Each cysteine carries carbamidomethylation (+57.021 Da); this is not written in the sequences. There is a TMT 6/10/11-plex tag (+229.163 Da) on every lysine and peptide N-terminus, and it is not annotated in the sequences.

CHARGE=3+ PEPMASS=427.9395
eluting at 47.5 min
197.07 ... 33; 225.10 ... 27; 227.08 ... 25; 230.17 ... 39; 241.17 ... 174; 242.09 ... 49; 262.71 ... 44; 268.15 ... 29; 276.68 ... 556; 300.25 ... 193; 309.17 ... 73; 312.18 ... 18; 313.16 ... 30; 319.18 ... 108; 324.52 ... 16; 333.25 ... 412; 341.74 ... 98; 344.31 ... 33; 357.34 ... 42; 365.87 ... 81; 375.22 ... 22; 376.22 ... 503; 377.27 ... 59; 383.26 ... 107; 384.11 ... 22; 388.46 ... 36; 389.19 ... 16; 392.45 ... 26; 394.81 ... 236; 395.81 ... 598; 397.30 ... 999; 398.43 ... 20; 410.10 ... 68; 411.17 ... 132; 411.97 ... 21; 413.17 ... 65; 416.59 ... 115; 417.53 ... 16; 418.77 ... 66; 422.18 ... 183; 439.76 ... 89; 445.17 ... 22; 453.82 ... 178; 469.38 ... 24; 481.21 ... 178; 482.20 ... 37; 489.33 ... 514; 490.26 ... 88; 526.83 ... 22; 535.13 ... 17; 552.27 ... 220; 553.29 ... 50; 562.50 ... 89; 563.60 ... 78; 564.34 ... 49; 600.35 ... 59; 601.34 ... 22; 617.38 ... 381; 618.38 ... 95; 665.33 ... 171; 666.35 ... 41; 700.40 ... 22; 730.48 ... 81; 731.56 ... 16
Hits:
1. NHALQIK (0.99)
Mods: only the fixed ones; Explained intensity: 65%; Cleavages seen: 6 of 6; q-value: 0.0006; Observed mass: 1280.797 Da; Residues whose order the peaks leave open: none
Assignments: 376.22 y1 +K, 489.33 y2 +I, 617.38 y3 +Q, 730.48 y4 +L, 365.87 y4++, 344.31 b1 +N, 481.21 b2 +H, 241.17 b2++, 552.27 b3 +A, 276.68 b3++, 665.33 b4 +L, 333.25 b4++, 397.30 b5++ +Q, 453.82 b6++ +I, 600.35 y3-NH3, 422.18 prec-H2O+++, 377.27 y1 iso1, 482.20 b2 iso1, 490.26 y2 iso1, 553.29 b3 iso1, 601.34 y3-NH3 iso1, 618.38 y3 iso1, 666.35 b4 iso1, 731.56 y4 iso1

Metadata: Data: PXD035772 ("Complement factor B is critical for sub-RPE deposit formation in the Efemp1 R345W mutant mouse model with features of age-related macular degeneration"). Organism: Mus musculus. Protease: trypsin. Spectra were acquired by CID fragmentation; the instrument was Orbitrap Fusion Lumos. The fragment scans are low resolution (about ±0.5 m/z).